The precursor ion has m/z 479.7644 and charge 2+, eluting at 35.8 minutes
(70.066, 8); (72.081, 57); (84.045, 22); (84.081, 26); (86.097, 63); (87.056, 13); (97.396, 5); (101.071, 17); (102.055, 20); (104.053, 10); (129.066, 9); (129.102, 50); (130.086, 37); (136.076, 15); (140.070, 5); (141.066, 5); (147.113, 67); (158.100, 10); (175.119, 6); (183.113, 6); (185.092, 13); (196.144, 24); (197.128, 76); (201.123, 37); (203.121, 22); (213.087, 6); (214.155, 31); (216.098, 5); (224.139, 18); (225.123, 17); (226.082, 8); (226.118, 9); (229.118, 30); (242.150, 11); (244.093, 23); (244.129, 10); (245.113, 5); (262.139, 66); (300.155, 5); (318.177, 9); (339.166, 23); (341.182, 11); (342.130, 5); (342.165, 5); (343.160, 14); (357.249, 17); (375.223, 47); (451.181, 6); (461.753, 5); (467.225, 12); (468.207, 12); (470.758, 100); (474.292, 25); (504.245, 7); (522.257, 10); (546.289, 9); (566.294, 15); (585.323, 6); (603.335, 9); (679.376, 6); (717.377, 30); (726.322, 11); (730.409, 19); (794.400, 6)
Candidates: {"QLNEVLDK": "high, 90%"}
PTMs: none; Monoisotopic mass: 957.5131 Da; Matched intensity: 68%; Bonds covered: 6 of 7; Residues the ladder does not order: Q1-L2
Ion assignments:
- 72.081: immonium V
- 84.045: immonium E-H2O
- 84.081: immonium K-NH3
- 86.097: immonium L/I
- 87.056: immonium N
- 101.071: a1
- 102.055: immonium E
- 129.102: y1-H2O
- 130.086: y1-NH3
- 147.113: y1
- 214.155: a2
- 216.098: int(NE-CO)
- 224.139: b2-H2O
- 225.123: b2-NH3
- 226.082: int(NE-H2O)
- 242.150: b2
- 244.093: int(NE)
- 244.129: y2-H2O
- 245.113: y2-NH3
- 262.139: y2
- 339.166: b3-NH3
- 343.160: int(NEV)
- 375.223: y3
- 467.225: b4-H2O
- 468.207: b4-NH3
- 470.758: p-H2O^2
- 474.292: y4
- 566.294: b5-H2O
- 585.323: y5-H2O
- 603.335: y5
- 679.376: b6-H2O
- 717.377: y6
- 794.400: b7-H2O
Probable co-eluting peptide: VEALLDGNK (2+, m/z 479.76): b2 229.118, b3 300.155, y3 318.177, y5 546.289, y7 730.409

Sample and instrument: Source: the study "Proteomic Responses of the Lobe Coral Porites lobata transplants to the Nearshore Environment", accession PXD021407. The sample is from Porites lobata. Enzymatic digestion was performed using trypsin. Mass spectrometer Q Exactive, fragmentation HCD.